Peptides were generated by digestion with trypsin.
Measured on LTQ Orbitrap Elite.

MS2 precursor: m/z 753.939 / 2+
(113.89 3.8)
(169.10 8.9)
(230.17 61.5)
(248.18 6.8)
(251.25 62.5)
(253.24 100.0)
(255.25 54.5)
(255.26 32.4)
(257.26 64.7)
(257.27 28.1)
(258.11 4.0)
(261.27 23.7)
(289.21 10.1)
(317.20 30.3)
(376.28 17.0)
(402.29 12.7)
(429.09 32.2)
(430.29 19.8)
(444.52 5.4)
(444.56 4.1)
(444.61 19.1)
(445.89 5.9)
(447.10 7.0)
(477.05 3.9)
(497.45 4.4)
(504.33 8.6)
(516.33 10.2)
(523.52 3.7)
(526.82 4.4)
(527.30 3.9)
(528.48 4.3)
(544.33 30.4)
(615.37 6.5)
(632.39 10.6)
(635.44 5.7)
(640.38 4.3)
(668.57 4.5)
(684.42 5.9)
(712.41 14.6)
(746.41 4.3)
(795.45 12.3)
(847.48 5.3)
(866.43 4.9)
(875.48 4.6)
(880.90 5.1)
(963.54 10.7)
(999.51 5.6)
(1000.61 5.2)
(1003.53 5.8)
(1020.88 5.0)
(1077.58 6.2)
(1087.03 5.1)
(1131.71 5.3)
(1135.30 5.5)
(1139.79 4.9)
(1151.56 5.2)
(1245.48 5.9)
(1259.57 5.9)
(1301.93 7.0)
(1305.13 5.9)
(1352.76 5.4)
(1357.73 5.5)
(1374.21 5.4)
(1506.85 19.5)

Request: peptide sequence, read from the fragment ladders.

The precursor is at m/z 753.939, its charge is 2+, and its neutral mass is 1505.863 Da.

y ions read from the C-terminal end; the starting point is water plus a proton (19.018):
y1 376.28: +357.26 = K(+229.16)
y2 504.33: +128.05 = Q
y3 632.39: +128.06 = Q
y4 795.45: +163.06 = Y
y6 963.54: +168.09 = a gap (could be A + P, in either order)
y7 1077.58: +114.04 = N
Difference between MH+ and the last y ion: 429.29 = a gap (could be L/I + S, or T + V, after taking off the terminal +229.16, in either order)

b ladder, starting at 1.007 for a proton, read from the N-terminus:
b1 317.20: +316.19 = S with the terminal +229.16
b2 430.29: +113.09 = L/I
b3 544.33: +114.04 = N
b5 712.41: +168.08 = a gap (could be A + P, in either order)
b6 875.48: +163.07 = Y
b7 1003.53: +128.05 = Q
Delta mass, final b ion to full peptide (MH+ minus water): 485.33 = a gap (could be K(+229.16) + Q, in either order)

Result: (tmt)-SLN{168.08}YQQK(tmt), incomplete where a mass is shown. L is written for L/I.

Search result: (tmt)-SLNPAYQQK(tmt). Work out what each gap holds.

168.08: PA, 168.090 by calculation
Total: 1505.861 Da calculated, 1505.863 Da from the precursor.

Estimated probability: 0.99
Peak identities: intact tag = 230.17, a(1) = 289.21, b(1) = 317.20, y(1) = 376.28, a(2) = 402.29, b(2) = 430.29, y(2) = 504.33, a(3) = 516.33, b(3)-17 = 527.30, b(3) = 544.33, y(3)-17 = 615.37, y(3) = 632.39, a(5) = 684.42, b(5) = 712.41, y(4) = 795.45, a(6) = 847.48, b(6) = 875.48, y(6) = 963.54, b(7) = 1003.53, y(7) = 1077.58, precursor = 1506.85